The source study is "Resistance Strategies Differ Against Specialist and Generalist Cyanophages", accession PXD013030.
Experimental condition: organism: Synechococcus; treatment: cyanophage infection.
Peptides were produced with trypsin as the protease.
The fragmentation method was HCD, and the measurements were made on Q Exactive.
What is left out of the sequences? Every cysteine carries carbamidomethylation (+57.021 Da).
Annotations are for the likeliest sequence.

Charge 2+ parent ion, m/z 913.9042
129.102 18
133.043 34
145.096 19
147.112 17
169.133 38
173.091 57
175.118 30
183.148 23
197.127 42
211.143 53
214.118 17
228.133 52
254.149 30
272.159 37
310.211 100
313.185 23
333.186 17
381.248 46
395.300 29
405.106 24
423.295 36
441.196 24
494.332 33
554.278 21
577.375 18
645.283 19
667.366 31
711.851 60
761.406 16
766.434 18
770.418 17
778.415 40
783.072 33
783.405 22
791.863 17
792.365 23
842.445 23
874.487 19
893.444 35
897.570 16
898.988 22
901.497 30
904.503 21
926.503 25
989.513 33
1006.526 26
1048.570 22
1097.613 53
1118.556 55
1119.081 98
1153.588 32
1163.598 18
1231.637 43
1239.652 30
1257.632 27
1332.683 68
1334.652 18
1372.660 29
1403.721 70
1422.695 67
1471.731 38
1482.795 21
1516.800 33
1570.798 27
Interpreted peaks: 175.118: y_1; 333.186: y_3; 778.415: y_7; 893.444: y_8; 1006.526: y_9; 1153.588: y_10; 1422.695: y_13; 711.851: y_13(2+); 791.863: y_14(2+); 405.106: b_3; 133.043: imm(C(cam)); 792.365: y_14(2+) M+1
Best candidate: DECPGDFLDGFLQGTR
Confidence: 0.99
Other candidates: none close
Mods: only the fixed ones | Calculated mass: 1825.7941 Da | Share of listed intensity explained: 19% | Backbone bonds with an ion: 8 of 15 | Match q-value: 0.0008 | Order not shown by the fragments: D1-E2, P4-D6, G10-Q13, G14-T15